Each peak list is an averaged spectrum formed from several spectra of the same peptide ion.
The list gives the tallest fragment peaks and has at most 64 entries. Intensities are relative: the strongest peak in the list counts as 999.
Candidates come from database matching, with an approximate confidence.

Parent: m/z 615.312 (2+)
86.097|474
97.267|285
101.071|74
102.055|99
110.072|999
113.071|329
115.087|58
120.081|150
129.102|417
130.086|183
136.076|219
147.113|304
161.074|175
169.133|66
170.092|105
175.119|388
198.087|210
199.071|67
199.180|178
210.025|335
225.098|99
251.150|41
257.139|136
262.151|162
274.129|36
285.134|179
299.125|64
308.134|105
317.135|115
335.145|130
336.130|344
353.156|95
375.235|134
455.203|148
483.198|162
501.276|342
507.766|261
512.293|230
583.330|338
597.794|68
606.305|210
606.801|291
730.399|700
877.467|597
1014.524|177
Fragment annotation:
y1	175.119
y2	262.151
y3	375.235
y4	512.293
y5	583.330
y6	730.399
y7	877.467
y8	1014.524
y8++	507.766
b3	353.156
b2-H2O	198.087
b2-NH3	199.071
b3-H2O	335.145
b3-NH3	336.130
b4-NH3	483.198
a1	101.071
parent-H2O++	606.305
parent-NH3++	606.801
int(SH)	225.098
int(HL)	251.150
int(HF-CO)	257.139
int(HF)	285.134
immonium L/I	86.097
immonium H	110.072
immonium F	120.081
First choice: QSHFFAHLSR - secure, 99%
Mods: none | Explained intensity: 65% | Protein: 5'-deoxynucleotidase YfbR (yfbR, P76491) | Location: 3-12 | Protein's organism: Escherichia coli

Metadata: Organism(s): Escherichia coli. Precursors were fragmented using HCD.